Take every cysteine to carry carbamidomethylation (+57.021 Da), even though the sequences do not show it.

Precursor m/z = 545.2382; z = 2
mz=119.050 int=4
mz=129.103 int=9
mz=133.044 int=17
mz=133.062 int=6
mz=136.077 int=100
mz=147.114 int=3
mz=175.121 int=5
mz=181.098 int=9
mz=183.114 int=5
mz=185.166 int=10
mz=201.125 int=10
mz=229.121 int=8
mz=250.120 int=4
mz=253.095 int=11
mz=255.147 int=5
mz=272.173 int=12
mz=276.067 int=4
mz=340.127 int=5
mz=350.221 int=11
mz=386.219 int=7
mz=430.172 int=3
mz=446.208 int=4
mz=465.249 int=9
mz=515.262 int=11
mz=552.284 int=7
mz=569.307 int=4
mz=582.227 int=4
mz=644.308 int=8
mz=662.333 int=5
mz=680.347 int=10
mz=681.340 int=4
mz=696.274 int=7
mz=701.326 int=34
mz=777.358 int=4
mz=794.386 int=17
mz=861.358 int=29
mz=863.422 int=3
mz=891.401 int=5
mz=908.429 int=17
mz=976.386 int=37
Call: IDCGEENPR
Estimated confidence: high
Other contenders: -
Molecular formula: C42H68N14O18S
Calculated mass: 1088.4557 Da
Share of listed intensity explained: 39%
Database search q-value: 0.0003
Taxon: Bombyx mori
Observed mass: 1088.462 Da
Stretches of unproven order: none
Fragment annotation: 976.39 is y8+; 701.33 is y6+; 861.36 is y7+; 133.04 is immonium C(cam); 272.17 is y2+; 515.26 is y4+; 201.13 is a2+; 229.12 is b2+; 644.31 is y5+; 386.22 is y3+; 255.15 is y2-NH3+; 175.12 is y1+

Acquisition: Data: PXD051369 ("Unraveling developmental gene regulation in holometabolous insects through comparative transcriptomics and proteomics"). Sample species: Bombyx mori. Sample details: material: whole animal; time: egg, freshly laid (white); stage: egg. Cleaved with trypsin. Mass spectrometer: Orbitrap Exploris 480. Fragmentation method: HCD.